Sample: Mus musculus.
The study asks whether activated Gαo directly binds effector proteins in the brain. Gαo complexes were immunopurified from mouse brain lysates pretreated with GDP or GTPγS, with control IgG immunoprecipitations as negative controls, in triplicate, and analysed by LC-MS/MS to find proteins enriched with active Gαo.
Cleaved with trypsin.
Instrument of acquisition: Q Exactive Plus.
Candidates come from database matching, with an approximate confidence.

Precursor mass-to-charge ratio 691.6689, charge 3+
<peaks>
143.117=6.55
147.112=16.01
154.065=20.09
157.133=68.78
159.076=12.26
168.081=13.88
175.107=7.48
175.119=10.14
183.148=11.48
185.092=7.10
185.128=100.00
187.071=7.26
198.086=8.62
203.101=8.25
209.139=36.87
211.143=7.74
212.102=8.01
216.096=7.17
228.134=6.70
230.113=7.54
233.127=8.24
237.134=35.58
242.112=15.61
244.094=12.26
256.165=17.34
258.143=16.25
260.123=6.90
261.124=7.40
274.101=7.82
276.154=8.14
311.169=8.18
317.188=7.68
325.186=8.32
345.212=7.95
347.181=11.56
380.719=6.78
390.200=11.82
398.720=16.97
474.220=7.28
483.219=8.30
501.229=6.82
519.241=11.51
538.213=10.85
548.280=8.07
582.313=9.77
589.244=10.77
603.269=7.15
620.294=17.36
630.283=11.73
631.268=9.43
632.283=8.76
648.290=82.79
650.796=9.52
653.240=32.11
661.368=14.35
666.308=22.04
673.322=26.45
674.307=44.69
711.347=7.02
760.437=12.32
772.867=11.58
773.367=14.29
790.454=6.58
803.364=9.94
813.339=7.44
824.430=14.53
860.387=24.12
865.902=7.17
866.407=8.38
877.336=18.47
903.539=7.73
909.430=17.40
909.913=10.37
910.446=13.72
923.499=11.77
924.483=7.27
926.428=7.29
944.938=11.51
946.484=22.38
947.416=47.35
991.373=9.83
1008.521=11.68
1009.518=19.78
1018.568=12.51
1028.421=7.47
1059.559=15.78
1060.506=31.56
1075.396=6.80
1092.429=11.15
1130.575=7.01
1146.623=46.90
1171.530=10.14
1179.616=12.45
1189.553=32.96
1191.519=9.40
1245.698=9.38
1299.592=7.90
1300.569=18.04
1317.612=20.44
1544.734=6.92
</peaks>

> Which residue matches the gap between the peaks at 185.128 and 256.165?
The spacing comes out at 71.037. That corresponds to alanine (A), residue mass 71.037.

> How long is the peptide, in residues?
Length: 20 residues.

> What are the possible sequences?
LAASGEGGLQELSGHFENQ(deam)K (prob. 0.95); else LAASGEGGLQELSGHFEN(deam)QK (prob. 0.05)
Localization is not certain.

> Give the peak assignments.
147.112 (y1), 157.133 (a2), 159.076 (int. AS), 185.128 (b2), 187.071 (int. GE), 198.086 (int. ASG-18), 212.102 (int. AAS-18), 216.096 (int. ASG), 228.134 (int. GGL), 230.113 (int. AAS), 244.094 (int. EN), 256.165 (b3), 258.143 (y2-18), 260.123 (y4^2+), 274.101 (int. SGE), 276.154 (y2), 325.186 (b4-18), 390.200 (y3), 474.220 (y8^2+), 501.229 (y4-18), 519.241 (y4), 648.290 (y5-18), 650.796 (y11-17^2+), 666.308 (y5), 772.867 (y14^2+), 773.367 (y14^2+ isotope), 803.364 (y6), 860.387 (y7), 865.902 (y16^2+), 866.407 (y16^2+ isotope), 909.430 (y17^2+), 944.938 (y18^2+), 947.416 (y8), 1060.506 (y9), 1171.530 (y10-18), 1189.553 (y10), 1299.592 (y11-18), 1300.569 (y11-17), 1317.612 (y11), 1544.734 (y14)

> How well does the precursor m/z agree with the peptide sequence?
The theoretical value, m/z 691.6676, yields a relative error of +1.8 ppm.

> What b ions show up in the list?
b2 and b3.